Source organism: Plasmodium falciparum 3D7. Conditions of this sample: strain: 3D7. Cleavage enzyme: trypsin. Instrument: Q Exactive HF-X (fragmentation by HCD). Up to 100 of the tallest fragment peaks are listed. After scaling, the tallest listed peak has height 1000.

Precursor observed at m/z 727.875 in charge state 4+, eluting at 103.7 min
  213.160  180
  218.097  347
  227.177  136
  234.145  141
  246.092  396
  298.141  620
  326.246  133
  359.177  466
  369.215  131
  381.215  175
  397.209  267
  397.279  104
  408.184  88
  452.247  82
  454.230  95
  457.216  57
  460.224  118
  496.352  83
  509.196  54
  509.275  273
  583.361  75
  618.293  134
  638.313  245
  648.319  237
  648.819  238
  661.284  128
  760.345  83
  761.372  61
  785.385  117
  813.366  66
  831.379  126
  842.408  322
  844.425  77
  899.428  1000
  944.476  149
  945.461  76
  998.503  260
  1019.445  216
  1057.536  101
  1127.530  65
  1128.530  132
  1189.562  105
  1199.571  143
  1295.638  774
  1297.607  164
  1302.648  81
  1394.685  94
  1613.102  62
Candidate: NMITGTSQADVALLVVPAEVGGFEGAFSK, 99%
Bond coverage: 19 of 28 | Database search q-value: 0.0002 | Protein match: Elongation factor 1-alpha (PF3D7_1357000, Q8I0P6) | Protein's organism: Plasmodium falciparum | Observed mass: 2907.471 Da
Identified fragments: y_2 +SK = 234.145 | y_3 +F = 381.215 | y_4 +A = 452.247 | y_5 +G = 509.275 | y_6 +E = 638.313 | y_7 +F = 785.385 | y_8 +G = 842.408 | y_9 +G = 899.428 | y_10 +V = 998.503 | y_11 +E = 1127.530 | y_13 +PA = 1295.638 | y_13^2 = 648.319 | y_14 +V = 1394.685 | b_2 +NM = 246.092 | b_3 +I = 359.177 | b_4 +T = 460.224 | b_6 +GT = 618.293 | b_10 = 1019.445 | b_12 +VA = 1189.562 | b_13 +L = 1302.648 | a_2 = 218.097 | int. LV = 213.160 | int. LL = 227.177 | int. PAE = 298.141 | int. LLV = 326.246 | int. VPAE = 397.209 | int. PAEVG = 454.230 | y_13^2 iso1 = 648.819